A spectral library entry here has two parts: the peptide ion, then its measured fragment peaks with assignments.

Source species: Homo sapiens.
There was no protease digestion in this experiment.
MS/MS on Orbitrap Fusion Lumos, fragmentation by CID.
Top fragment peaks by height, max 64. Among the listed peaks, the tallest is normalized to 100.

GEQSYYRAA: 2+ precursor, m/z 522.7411
963.859;6.3,887.994;6.3,884.394;18.1 = b7,827.464;11.0,752.954;6.2
730.352;23.8 = y6,698.420;7.5,643.320;22.7 = y5,610.639;8.0,604.153;5.9
601.648;8.1,565.225;19.7 = b5,564.196;6.0,547.215;17.2 = b5-H2O,542.873;6.8
532.373;5.3,507.103;36.0,506.106;100.0,500.228;8.1,492.256;6.5
491.770;7.6,481.756;6.8,480.256;66.6 = y4,478.215;25.4 = b8(2+),472.241;11.0
457.733;7.1,429.709;24.7 = y7(2+),429.677;6.1,420.704;20.5 = y7-H2O(2+),360.216;10.4
317.193;6.3 = y3,301.059;23.9,300.196;9.6,300.062;21.9,299.061;9.1
283.048;26.6,282.052;20.0,281.050;7.9,219.179;5.1,211.468;5.3
193.794;5.0,178.263;69.1,178.253;18.5,151.871;4.4,151.163;5.6
151.152;6.0,151.144;5.0,151.134;4.4,151.125;4.5,151.117;4.4
151.107;5.9,151.098;7.0,151.088;46.3,151.077;30.1,151.058;4.5
151.032;4.4,140.998;3.8
P(correct): 0.99

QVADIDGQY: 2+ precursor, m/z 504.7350
842.423;7.6,827.389;100.0 = b8,809.379;29.3 = b8-H2O,781.334;2.7 = y7,714.367;5.3
710.299;3.1 = y6,699.330;5.7 = b7,696.357;3.6,642.309;20.8 = b6,624.299;3.8 = b6-H2O
617.648;2.9,617.313;3.0,616.980;3.0,615.299;3.6,597.284;2.8
595.272;7.0 = y5,579.281;5.6,577.260;4.1 = y5-H2O,560.236;4.0,528.265;59.1
527.282;34.3 = b5,510.255;13.3 = b5-NH3,509.272;4.4 = b5-H2O,496.230;3.9,489.055;7.8
487.352;3.6,487.316;2.9,487.219;8.3,486.724;13.2,485.732;3.0
482.261;5.2,482.184;15.9 = y4,480.212;76.3,474.245;9.5,465.160;9.2 = y4-NH3
464.214;2.3,464.177;5.0 = y4-H2O,460.306;2.7,460.269;2.9,447.150;4.8
417.035;3.9,416.036;3.4,414.198;16.7 = b4,411.187;5.5,405.192;3.3
397.170;5.5 = b4-NH3,396.187;6.9 = b4-H2O,393.180;4.8,367.161;8.5 = y3,350.134;7.6 = y3-NH3
310.140;2.5 = y2,301.114;2.4 = internal-DGQ,301.058;7.8,299.061;12.7,294.112;8.8
293.113;3.7 = y2-NH3,283.103;4.5,277.085;2.7,276.101;2.7,182.081;41.7 = y1
178.263;32.7,178.253;10.9,165.055;9.9,151.143;3.2
P(correct): 0.99

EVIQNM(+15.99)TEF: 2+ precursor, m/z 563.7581
961.430;100.0 = b8,945.586;5.0,944.394;5.7 = b8-NH3,943.415;5.2 = b8-H2O,925.409;2.0
866.417;1.4,832.386;7.5 = b7,818.398;1.6,817.493;60.4,806.476;13.4
789.500;1.6,785.313;15.6 = y6,767.303;4.8 = y6-H2O,731.339;15.3 = b6,704.409;15.7
693.394;6.0,657.255;21.1 = y5,639.246;3.3 = y5-H2O,591.325;2.9,584.302;3.4 = b5
579.350;1.6,546.740;1.5,546.195;2.3,545.884;1.6,545.826;2.3
545.747;13.6,545.331;2.1,543.209;2.8 = y4,537.239;1.7,536.007;2.1
533.231;1.7,523.201;5.0,482.302;4.7,481.218;12.8,473.667;3.5
473.230;2.2,472.213;24.1,470.261;14.3 = b4,466.266;2.3,463.208;4.6
452.249;2.6 = b4-H2O,440.697;1.9,435.172;1.8,407.690;1.4,396.289;2.0
396.176;9.5 = y3,342.202;6.8 = b3,324.192;3.8 = b3-H2O,310.176;8.7,296.197;1.8
295.128;2.1 = y2,293.149;1.4,277.118;4.1 = y2-H2O,242.185;2.2,242.149;2.1 = internal-IQ
231.097;2.7 = internal-TE,229.118;2.3 = b2,201.122;1.5 = a2,178.272;2.1,178.267;8.4
178.257;46.5,166.086;11.8 = y1,151.149;3.2,151.141;2.6
P(correct): 0.99

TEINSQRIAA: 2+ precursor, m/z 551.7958
942.501;26.6 = b8,900.452;6.4,872.490;27.9 = y8,855.473;4.4 = y8-NH3,829.414;14.3 = b7
823.370;4.2,759.410;24.7 = y7,704.335;4.1,680.020;4.5,670.606;3.9
645.366;11.2 = y6,608.792;3.7,586.208;4.0,534.285;4.8,534.241;13.6
534.191;6.6,533.323;5.2,533.249;16.8,531.017;4.0,522.801;4.4
520.243;4.2,507.273;100.0 = b9(2+),506.274;6.9,505.311;4.1,498.763;41.5 = b9-NH3(2+)
498.268;33.8 = b9-H2O(2+),493.276;29.5,489.264;3.3,471.754;38.0 = b8(2+),467.644;3.6
463.245;4.1 = b8-NH3(2+),458.225;3.7 = b4,457.756;17.3,450.728;6.5,445.136;4.4
444.142;5.6,442.718;3.8,437.704;3.4,436.750;4.1 = y8(2+),430.277;7.2 = y4
415.212;5.5 = b7(2+),386.049;3.1,371.118;13.4,370.123;12.2,369.122;5.8
302.882;3.5,297.099;4.6,296.104;3.8,295.103;3.5,239.096;3.8
236.139;3.5,234.207;3.0,231.097;21.2 = b2,221.084;18.0,178.261;54.0
155.360;2.5,151.088;15.5,151.080;15.6
P(correct): 0.99

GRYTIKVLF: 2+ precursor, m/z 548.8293
907.469;7.8,832.508;2.4,818.490;41.4 = b7,800.479;13.0 = b7-H2O,770.374;7.3
769.873;2.8,719.421;43.8 = b6,718.450;2.3,712.859;7.8,712.363;7.5
669.369;2.7,655.506;2.8,610.992;2.5,608.354;9.4,608.122;2.2
591.325;34.5 = b5,584.831;4.9,577.396;2.2,574.726;2.8,571.305;2.2
567.696;2.9,531.319;21.1,531.042;4.2,530.811;4.5,530.299;31.4
530.261;7.6,525.826;6.8,519.303;2.7,517.259;5.7,513.255;5.0
512.285;2.1,510.880;2.1,506.330;2.1 = y4,491.211;6.4,484.325;5.9
478.242;2.2 = b4,475.294;7.4,473.222;2.6,466.290;81.7 = b8(2+),464.337;30.0
460.951;2.7,457.282;2.6 = b8-H2O(2+),452.292;46.9,446.324;2.3,443.779;6.3
439.256;2.4,418.164;39.6,416.755;17.6,409.748;31.3 = b7(2+),407.750;9.0
400.742;32.0 = b7-H2O(2+),395.749;5.8,382.274;2.9,379.283;2.8,360.212;2.1 = b6(2+)
341.254;9.8 = internal-IKV,279.170;16.7 = y2,213.159;6.2,185.165;5.0,178.265;100.0
178.255;86.6,178.248;7.2,151.150;4.4,151.143;14.5
P(correct): 0.98